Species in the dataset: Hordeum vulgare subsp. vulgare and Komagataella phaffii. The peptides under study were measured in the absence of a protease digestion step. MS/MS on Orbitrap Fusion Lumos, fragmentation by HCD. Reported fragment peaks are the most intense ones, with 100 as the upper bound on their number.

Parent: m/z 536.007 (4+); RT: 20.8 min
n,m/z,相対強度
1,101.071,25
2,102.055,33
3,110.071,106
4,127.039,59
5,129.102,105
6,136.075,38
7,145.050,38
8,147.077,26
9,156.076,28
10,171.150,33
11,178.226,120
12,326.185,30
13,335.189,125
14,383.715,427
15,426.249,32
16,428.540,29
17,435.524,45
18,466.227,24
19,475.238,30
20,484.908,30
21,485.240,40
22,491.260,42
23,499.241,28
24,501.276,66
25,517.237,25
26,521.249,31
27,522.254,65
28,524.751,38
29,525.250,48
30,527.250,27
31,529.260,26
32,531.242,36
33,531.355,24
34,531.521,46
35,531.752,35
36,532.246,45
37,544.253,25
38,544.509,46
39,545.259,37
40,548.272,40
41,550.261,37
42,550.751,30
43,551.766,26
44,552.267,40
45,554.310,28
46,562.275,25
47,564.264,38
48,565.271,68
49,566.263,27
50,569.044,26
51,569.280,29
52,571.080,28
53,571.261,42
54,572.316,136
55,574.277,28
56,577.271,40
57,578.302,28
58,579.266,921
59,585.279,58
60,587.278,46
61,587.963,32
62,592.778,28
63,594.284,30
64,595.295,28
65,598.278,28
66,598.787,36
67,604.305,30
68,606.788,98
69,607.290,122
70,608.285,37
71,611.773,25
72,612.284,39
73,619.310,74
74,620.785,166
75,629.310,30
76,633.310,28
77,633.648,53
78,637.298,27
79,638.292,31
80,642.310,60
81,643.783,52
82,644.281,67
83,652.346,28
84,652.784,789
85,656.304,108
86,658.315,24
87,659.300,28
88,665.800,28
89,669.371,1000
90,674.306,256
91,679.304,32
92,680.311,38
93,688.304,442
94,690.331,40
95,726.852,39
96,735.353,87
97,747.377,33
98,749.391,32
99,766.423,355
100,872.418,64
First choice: NETRPHHGGGGGM(ox)APPATRQP
Confidence: confident
Modified residues: oxidation on M13 | Molecular formula: C87H137N33O29S | Calculated mass: 2139.9981 Da | Intensity explained: 63% | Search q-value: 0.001 | Residues the ladder does not order: N1-E2, T3-H6, T18-P21
Matched peaks: 101.071 is Q immonium | 102.055 is E immonium | 110.071 is H immonium | 326.185 is y(6)-H2O++ | 335.189 is y(6)++ | 383.715 is y(7)++ | 426.249 is internal PATR | 435.524 is b(13)+++ | 475.238 is y(19)++++ | 501.276 is y(4) | 531.752 is p-NH3++++ | 550.751 is b(11)++ | 554.310 is y(5)-H2O | 569.280 is y(12)-H2O++ | 572.316 is y(5) | 579.266 is b(12)++ | 598.278 is y(13)-NH3++ | 606.788 is y(13)++ | 607.290 is y(13)++ 13C | 643.783 is b(13)-H2O++ | 644.281 is b(13)-H2O++ 13C | 652.346 is y(6)-NH3 | 652.784 is b(13)++ | 669.371 is y(6) | 679.304 is b(14)-H2O++ | 688.304 is b(14)++ | 735.353 is b(6) | 749.391 is y(7)-NH3 | 766.423 is y(7) | 872.418 is b(7)